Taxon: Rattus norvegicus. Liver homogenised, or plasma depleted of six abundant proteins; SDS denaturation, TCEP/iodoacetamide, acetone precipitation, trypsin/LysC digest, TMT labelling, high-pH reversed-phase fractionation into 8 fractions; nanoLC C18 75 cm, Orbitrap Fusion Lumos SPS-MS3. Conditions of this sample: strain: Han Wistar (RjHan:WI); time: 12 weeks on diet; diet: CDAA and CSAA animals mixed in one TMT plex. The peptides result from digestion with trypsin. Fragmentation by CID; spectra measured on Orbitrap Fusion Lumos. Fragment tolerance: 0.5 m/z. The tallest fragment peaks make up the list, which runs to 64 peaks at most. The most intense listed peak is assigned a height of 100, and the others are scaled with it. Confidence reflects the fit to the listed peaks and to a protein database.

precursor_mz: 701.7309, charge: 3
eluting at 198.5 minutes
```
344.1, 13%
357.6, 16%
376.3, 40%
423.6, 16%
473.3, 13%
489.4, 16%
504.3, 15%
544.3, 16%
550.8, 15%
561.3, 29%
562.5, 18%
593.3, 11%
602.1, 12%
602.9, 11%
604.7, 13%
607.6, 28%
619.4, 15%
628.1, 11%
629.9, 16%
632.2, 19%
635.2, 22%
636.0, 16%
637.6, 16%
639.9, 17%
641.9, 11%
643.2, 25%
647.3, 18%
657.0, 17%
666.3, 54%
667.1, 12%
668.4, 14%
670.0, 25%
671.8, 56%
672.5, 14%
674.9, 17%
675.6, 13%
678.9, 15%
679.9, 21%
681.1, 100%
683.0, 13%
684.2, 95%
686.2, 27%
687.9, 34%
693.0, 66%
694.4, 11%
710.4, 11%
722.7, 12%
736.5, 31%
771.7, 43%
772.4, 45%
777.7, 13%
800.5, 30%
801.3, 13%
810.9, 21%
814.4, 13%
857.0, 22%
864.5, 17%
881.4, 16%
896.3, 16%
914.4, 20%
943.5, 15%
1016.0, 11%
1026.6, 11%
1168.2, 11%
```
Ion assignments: y1 = 376.3; y2 = 504.3; y3 = 561.3; y4 = 632.2; b8 = 914.4; b9 2+ = 550.8; b10 2+ = 607.6; b11 2+ = 671.8; b12 2+ = 736.5; b13 2+ = 771.7; b14 2+ = 800.5; b15 2+ = 864.5; y3-NH3 = 544.3
Possible sequences: {"[TMT6plex]-GTSVIAGVWLEEAGQK[TMT6plex]": "90%"}
Mods: a TMT 6/10/11-plex tag on the N-terminus and a TMT 6/10/11-plex tag on K16; Elemental formula: C89[13C]8H157N21[15N]2O28; Error: -3.3 ppm; Bonds covered: 8 of 15; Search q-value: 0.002; Observed mass: 2102.171 Da; Residues whose order the peaks leave open: G1-V8